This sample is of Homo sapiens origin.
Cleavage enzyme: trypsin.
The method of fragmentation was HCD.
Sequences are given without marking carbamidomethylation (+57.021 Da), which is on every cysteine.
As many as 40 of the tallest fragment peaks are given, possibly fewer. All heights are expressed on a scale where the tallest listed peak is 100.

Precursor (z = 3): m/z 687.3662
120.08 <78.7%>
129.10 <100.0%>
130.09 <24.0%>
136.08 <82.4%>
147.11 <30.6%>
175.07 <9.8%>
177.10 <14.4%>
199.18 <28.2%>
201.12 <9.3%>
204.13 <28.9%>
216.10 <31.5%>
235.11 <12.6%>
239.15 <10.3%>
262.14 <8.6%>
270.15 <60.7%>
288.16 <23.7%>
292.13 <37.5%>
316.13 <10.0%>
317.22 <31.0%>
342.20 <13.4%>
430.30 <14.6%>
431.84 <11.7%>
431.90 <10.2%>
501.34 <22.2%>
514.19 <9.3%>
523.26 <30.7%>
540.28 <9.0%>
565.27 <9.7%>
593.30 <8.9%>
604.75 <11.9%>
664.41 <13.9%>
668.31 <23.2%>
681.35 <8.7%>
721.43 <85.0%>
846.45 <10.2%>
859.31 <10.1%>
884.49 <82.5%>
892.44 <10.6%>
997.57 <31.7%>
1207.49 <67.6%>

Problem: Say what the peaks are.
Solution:
* 147.11 = y1
* 204.13 = y2
* 317.22 = y3
* 430.30 = y4
* 501.34 = y5
* 664.41 = y6
* 721.43 = y7
* 884.49 = y8
* 997.57 = y9
* 129.10 = y1-H2O
* 130.09 = y1-NH3
* 239.15 = b2-H2O
* 120.08 = b2-H2O^2
* 177.10 = b3-H2O^2
* 540.28 = b5-NH3
* 270.15 = b5-H2O^2
* 523.26 = b10-H2O^2
* 681.35 = precursor-H2O^3
* 175.07 = SS internal
* 216.10 = SQ internal
* 235.11 = FS internal
* 292.13 = GFS internal
* 136.08 = imm(Y)

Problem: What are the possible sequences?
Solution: QKNSVGFSSQLYGYALLGK (99%)

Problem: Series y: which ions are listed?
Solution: y1, y2, y3, y4, y5, y6, y7, y8 and y9.

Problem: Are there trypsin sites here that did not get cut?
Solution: Total missed: 1 (after K2).